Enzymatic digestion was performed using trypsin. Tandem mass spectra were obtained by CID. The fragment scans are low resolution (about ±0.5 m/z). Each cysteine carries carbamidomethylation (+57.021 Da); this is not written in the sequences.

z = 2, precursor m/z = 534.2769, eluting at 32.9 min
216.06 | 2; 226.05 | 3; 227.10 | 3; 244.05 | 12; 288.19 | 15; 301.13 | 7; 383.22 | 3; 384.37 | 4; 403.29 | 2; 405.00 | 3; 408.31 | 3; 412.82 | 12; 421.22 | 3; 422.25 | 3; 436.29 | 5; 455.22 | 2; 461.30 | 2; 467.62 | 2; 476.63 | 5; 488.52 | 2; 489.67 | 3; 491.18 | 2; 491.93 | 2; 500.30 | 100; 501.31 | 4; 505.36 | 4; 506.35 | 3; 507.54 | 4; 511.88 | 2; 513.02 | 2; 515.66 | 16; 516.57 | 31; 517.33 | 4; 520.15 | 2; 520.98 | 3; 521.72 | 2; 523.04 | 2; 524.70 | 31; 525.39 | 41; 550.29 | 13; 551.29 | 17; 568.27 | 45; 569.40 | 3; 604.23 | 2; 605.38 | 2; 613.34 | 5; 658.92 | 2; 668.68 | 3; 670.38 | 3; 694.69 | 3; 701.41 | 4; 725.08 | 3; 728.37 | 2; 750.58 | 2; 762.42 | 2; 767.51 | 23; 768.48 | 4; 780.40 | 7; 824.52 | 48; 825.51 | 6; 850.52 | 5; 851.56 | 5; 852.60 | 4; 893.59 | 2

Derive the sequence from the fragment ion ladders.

Precursor neutral mass is 1066.539 Da (m/z 534.2769, charge state 2+).

From the C-terminus, the y series, with water plus one proton (19.018) as its origin:
y2 288.19: +269.17 = a gap consistent with L/I + R
y3 403.29: +115.10 = D
y4 500.30: +97.01 = P
y5 613.34: +113.04 = L/I
y6 670.38: +57.04 = G
y7 767.51: +97.13 = P
y8 824.52: +57.01 = G
Subtract the last y ion from the whole peptide (MH+): 243.03 = a gap consistent with D + K/Q, or E + N, or G + W, or R + S

Stepping through the b ions from the N-terminus, beginning from a proton (1.007):
b2 244.05: +243.04 = a gap consistent with D + K/Q, or E + N, or G + W, or R + S
b3 301.13: +57.08 = G
b5 455.22: +154.09 = a gap consistent with G + P
b6 568.27: +113.05 = L/I
b8 780.40: +212.13 = a gap consistent with D + P, or L/I + V
b9 893.59: +113.19 = L/I
What is left from the last b ion to MH+ less water: 155.95 = R

Partial sequence: <243.04>GPGLPDLR. Each L may be isoleucine.

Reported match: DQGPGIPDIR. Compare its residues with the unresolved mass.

DQ accounts for the 243.04 gap (calc. 243.086).
Calculated mass 1066.541 Da; observed 1066.539 Da.

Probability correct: 99%
Peak identities:
mz,ion
288.19,y2
403.29,y3
500.30,y4
613.34,y5
670.38,y6
767.51,y7
824.52,y8
412.82,y8++
244.05,b2
301.13,b3
455.22,b5
568.27,b6
780.40,b8
893.59,b9
226.05,b2-H2O
227.10,b2-NH3
550.29,b6-H2O
551.29,b6-NH3
762.42,b8-H2O
216.06,a2
525.39,p-H2O++
501.31,y4 13C
569.40,b6 13C
768.48,y7 13C
825.51,y8 13C